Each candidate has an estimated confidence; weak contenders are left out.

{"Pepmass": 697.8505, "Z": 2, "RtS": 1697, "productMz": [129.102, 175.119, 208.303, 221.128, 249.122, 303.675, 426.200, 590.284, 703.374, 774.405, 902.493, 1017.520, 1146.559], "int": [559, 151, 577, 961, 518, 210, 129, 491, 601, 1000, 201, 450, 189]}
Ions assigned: y1+ (175.119), y5+ (590.284), y6+ (703.374), y7+ (774.405), y8+ (902.493), y9+ (1017.520), y10+ (1146.559), b2+ (249.122), a2+ (221.128)
Proposed sequence: TFEDKALSAQER (confident)
Mods: none
Precursor mass error: +1.9 ppm
Matched intensity: 76%
Bond coverage: 7 of 11
Stretches of unproven order: T1-F2, S8-E11

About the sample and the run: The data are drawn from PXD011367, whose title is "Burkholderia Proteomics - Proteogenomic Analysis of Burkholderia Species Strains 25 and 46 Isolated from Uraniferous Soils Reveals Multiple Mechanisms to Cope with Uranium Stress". This one is from Burkholderia sp. H5.7(2011). Conditions of this sample: strain: SRS-46; genome: SAMN08567954; material: cells; treatment: untreated (no uranium); dose: 0 µM uranium; time: 1 day; medium: 4 M medium with 0.04% yeast extract. The enzyme used for digestion was trypsin. Which instrument? Q Exactive.